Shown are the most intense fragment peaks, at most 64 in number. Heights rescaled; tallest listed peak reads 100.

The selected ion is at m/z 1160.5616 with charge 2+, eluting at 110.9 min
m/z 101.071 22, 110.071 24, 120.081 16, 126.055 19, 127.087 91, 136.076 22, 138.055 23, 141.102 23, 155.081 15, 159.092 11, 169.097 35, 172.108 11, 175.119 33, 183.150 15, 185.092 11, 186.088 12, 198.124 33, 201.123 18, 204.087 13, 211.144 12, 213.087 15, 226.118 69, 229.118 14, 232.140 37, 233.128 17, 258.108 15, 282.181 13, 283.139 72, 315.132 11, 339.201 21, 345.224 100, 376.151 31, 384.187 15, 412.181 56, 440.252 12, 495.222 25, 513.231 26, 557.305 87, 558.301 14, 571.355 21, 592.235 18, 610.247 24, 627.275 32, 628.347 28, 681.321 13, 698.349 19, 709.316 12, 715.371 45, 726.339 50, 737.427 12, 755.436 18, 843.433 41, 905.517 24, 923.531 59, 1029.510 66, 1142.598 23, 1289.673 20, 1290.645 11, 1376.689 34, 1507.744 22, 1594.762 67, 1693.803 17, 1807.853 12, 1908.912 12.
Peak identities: 101.071 Q immonium; 120.081 F immonium; 127.087 a2; 141.102 internal-AP-CO; 155.081 b2; 159.092 W immonium; 169.097 internal-AP; 175.119 y1; 185.092 internal-PD-CO; 186.088 internal-GQ; 201.123 internal-DI-CO; 213.087 internal-PD; 229.118 internal-DI; 232.140 y2; 258.108 internal-QE; 283.139 b3; 315.132 internal-GQE; 345.224 y3; 384.187 a4; 412.181 b4; 495.222 b5-H2O; 513.231 b5; 557.305 y5; 610.247 b6-NH3; 627.275 b6; 628.347 y6; 698.349 y7-NH3; 709.316 b7-NH3; 715.371 y7; 726.339 b7; 843.433 y8; 1029.510 y9; 1142.598 y10; 1289.673 y11; 1376.689 y12; 1507.744 y13; 1594.762 y14; 1807.853 y16; 1908.912 y17
Assignment: PGQETNVSMSFIWQSAPDIGR, probability 0.90
Formula: C101H154N28O33S | Calculated monoisotopic mass: 2319.0954 Da | Mass error: +5.7 ppm | Intensity explained: 70% | Backbone bonds with an ion: 18 of 20 | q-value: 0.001

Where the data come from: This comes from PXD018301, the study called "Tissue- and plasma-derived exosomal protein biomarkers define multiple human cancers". The study's record names Homo sapiens and Mus musculus. Conditions of this sample: strain: Pan02 (pancreatic cancer cell line); material: exosomes from cell culture supernatant; extract: sequential ultracentrifugation, tryptic digest. The enzyme used for digestion was trypsin. MS/MS fragmentation: HCD.